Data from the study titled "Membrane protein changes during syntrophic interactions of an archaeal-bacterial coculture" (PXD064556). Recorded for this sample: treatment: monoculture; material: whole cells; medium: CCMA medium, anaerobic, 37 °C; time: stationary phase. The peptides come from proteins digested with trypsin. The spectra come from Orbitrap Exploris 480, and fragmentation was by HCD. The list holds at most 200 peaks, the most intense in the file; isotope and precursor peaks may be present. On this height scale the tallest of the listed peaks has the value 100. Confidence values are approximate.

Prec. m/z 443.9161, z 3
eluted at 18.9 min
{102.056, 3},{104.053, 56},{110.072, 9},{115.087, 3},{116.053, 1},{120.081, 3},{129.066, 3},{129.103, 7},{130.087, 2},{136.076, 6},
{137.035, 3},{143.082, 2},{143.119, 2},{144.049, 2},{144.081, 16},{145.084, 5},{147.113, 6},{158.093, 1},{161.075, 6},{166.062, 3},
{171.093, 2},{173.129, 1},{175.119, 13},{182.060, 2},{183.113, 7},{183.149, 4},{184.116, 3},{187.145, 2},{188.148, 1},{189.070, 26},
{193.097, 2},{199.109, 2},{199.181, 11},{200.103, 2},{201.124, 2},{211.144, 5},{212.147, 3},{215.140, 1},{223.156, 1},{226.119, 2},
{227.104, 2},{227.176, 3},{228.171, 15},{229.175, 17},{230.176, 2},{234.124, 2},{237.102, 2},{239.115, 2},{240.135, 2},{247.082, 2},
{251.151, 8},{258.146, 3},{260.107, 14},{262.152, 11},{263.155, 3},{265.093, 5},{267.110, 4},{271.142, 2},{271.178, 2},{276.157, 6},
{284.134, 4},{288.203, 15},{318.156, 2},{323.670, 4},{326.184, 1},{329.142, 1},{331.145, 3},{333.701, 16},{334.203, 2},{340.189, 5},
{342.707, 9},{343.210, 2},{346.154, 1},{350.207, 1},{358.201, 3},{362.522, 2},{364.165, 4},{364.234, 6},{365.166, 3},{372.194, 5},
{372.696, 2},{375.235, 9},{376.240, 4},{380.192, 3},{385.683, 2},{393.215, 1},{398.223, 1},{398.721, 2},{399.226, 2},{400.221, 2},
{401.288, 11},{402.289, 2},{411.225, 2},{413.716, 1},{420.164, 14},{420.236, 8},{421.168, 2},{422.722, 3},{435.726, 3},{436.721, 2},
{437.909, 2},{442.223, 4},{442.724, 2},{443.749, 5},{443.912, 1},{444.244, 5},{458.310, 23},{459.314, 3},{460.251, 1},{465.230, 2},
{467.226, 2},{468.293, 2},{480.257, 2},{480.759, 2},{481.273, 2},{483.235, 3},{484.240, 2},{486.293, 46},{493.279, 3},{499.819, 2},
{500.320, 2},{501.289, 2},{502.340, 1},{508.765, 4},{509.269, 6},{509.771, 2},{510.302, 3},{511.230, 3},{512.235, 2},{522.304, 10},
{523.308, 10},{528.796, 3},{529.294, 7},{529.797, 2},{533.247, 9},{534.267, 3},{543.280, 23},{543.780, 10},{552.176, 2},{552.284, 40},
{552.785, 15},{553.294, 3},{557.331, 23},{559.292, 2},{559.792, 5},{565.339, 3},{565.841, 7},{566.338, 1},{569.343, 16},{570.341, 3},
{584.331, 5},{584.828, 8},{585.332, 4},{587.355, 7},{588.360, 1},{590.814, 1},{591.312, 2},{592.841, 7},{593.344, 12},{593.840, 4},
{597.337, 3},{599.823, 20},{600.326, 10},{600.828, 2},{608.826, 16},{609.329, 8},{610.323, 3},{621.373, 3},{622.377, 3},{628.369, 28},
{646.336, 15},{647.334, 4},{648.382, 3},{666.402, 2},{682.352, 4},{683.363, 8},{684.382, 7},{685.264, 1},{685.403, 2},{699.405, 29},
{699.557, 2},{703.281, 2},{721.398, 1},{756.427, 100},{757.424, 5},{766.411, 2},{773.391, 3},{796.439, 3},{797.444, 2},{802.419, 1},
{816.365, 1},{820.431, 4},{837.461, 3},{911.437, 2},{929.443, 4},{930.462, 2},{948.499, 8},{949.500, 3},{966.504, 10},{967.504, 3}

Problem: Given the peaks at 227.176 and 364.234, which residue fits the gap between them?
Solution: Observed 137.058, residue mass 137.059, matched to histidine (H).

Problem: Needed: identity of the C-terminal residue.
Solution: That is arginine (R).

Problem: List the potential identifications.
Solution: ILHEH[Oxidation]PEGLIR
How sure: very likely, 90%
Runners-up: none in contention

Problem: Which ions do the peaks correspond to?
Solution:
552.284 y9²⁺
543.280 y9-H2O²⁺
458.310 y4
599.823 y10-H2O²⁺
608.826 y10²⁺
333.701 y6-H2O²⁺
569.343 y5-H2O
646.336 b5
552.785 y9²⁺ M+1
288.203 y2
420.164 int(HEH[Oxidation])
175.119 y1
401.288 y3
199.181 a2
543.780 y9-H2O²⁺ M+1
966.504 y8
600.326 y10-H2O²⁺ M+1
110.072 H immonium
533.247 int(LHEH[Oxidation])
342.707 y6²⁺
948.499 y8-H2O
609.329 y10²⁺ M+1
587.355 y5
364.234 b3
372.194 b6²⁺
820.431 y7-NH3
323.670 b5²⁺
647.334 b5 M+1
929.443 b8
967.504 y8 M+1
380.192 int(LHE)
570.341 y5-H2O M+1
837.461 y7
459.314 y4 M+1
102.056 E immonium
493.279 b4
227.176 b2
949.500 y8-H2O M+1
437.909 precursor-H2O³⁺
334.203 y6-H2O²⁺ M+1
271.178 y2-NH3
911.437 b8-H2O
343.210 y6²⁺ M+1
666.402 y6-H2O
600.828 y10-H2O²⁺ M+2
372.696 b6²⁺ M+1
465.230 b8²⁺
436.721 b7²⁺
402.289 y3 M+1
421.168 int(HEH[Oxidation]) M+1
158.093 y1-NH3
588.360 y5 M+1
443.912 precursor³⁺

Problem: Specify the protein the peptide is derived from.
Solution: Transcriptional regulator, LysR Family Member (MMP1712, Q6LWJ7, Methanococcus maripaludis), residues 86 to 96.

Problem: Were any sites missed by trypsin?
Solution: No.

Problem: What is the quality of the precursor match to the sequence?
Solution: Computed m/z 443.9140, giving +4.8 ppm error.